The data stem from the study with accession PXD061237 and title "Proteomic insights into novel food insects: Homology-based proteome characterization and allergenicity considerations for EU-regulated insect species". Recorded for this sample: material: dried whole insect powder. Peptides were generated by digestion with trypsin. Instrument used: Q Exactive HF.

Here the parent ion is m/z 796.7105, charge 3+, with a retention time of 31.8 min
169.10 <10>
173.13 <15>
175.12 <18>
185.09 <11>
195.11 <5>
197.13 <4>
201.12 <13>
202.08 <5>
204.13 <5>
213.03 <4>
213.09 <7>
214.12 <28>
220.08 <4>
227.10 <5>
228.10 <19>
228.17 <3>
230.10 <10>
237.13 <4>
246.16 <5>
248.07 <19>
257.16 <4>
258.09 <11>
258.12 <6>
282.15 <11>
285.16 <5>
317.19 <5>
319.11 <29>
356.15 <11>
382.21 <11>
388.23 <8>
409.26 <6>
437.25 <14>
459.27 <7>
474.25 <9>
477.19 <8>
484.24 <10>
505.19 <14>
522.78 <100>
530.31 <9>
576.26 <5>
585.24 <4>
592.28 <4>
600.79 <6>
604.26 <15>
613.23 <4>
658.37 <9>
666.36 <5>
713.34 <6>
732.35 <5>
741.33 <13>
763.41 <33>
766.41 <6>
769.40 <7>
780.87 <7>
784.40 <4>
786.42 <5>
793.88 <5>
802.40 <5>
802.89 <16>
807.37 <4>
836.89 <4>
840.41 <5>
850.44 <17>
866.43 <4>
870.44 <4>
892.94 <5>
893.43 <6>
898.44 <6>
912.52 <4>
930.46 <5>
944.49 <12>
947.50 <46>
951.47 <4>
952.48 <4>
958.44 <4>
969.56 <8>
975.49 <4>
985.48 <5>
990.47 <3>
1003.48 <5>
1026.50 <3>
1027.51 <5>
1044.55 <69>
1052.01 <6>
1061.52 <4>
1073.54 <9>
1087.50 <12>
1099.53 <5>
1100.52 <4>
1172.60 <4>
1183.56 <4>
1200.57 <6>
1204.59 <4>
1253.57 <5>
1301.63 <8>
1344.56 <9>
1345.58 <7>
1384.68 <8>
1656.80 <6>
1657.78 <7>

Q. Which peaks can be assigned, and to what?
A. 175.12 (y1), 185.09 (int. PS), 195.11 (int. PP), 220.08 (a2), 227.10 (int. PE), 228.17 (int. VK), 230.10 (int. PC(cam)-CO), 248.07 (b2), 258.09 (int. PC(cam)), 258.12 (int. AW), 282.15 (int. PPS), 319.11 (b3), 356.15 (int. PEE), 382.21 (y7^2), 474.25 (y9^2), 477.19 (a4), 484.24 (int. KPEE), 505.19 (b4), 522.78 (y10^2), 576.26 (a5), 604.26 (b5), 613.23 (int. PEEPC(cam)), 666.36 (y6), 732.35 (b6), 763.41 (y7), 850.44 (y8), 892.94 (y16^2), 947.50 (y9), 958.44 (b8), 1026.50 (y18-H2O^2), 1044.55 (y10), 1087.50 (b9), 1204.59 (y11), 1301.63 (y12), 1344.56 (b11)

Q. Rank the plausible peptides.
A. SC(cam)AWVKPEEPC(cam)PPSPSGAYIR
Assignment confidence: secure, 99%

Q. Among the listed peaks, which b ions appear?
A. b2, b3, b4, b5, b6, b8, b9 and b11.

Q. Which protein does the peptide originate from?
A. Ly-6/neurotoxin 1 (lynx1, A0A0G3I8D5, Locusta migratoria), residues 86 to 106.

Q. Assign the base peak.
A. At m/z 522.78 the ion is y10^2, which denotes the last 10 residues (PPSPSGAYIR), charge 2+.

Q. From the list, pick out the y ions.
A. y1, y6, y7, y8, y9, y10, y11, y12 and y16.